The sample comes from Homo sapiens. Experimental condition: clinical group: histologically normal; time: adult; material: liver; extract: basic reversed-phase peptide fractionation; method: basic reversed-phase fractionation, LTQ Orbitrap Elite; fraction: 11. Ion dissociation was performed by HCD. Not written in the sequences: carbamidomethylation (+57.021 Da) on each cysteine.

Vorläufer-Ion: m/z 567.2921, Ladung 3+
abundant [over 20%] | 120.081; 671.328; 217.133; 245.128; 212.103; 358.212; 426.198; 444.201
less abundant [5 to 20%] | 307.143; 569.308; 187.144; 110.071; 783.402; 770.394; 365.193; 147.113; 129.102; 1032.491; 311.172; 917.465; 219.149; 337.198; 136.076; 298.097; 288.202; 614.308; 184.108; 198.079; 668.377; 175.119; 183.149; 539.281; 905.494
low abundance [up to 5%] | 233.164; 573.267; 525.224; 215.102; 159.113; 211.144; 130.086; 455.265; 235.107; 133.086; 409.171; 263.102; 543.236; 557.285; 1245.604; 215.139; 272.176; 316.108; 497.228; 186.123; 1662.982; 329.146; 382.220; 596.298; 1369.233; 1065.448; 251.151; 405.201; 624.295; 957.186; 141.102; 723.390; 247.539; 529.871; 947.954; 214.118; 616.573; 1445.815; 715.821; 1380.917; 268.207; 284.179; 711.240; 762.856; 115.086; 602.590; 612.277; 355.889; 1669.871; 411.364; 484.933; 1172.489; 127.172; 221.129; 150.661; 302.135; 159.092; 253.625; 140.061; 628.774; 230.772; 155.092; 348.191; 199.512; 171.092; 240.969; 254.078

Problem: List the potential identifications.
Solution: PFLPNVDFVGGLHCK, probability 99%

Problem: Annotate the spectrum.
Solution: 147.11 y1; 307.14 y2; 444.20 y3; 557.29 y4; 614.31 y5; 671.33 y6; 770.39 y7; 917.47 y8; 1032.49 y9; 1245.60 y11; 245.13 b2; 358.21 b3; 455.27 b4; 569.31 b5; 668.38 b6; 783.40 b7; 129.10 y1-H2O; 130.09 y1-NH3; 217.13 a2; 183.15 int LP-CO; 184.11 int PN-CO; 186.12 int NV-CO; 211.14 int LP; 212.10 int PN; 214.12 int NV; 215.10 int VD; 235.11 int DF-CO; 251.15 int LH; 263.10 int DF; 298.10 int HC; 311.17 int PNV; 329.15 int NVD; 365.19 int GGLH; 426.20 int PNVD; 573.27 int PNVDF; 110.07 immonium H; 120.08 immonium F

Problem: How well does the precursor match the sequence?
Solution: -0.4 ppm, based on a calculated m/z of 567.2923.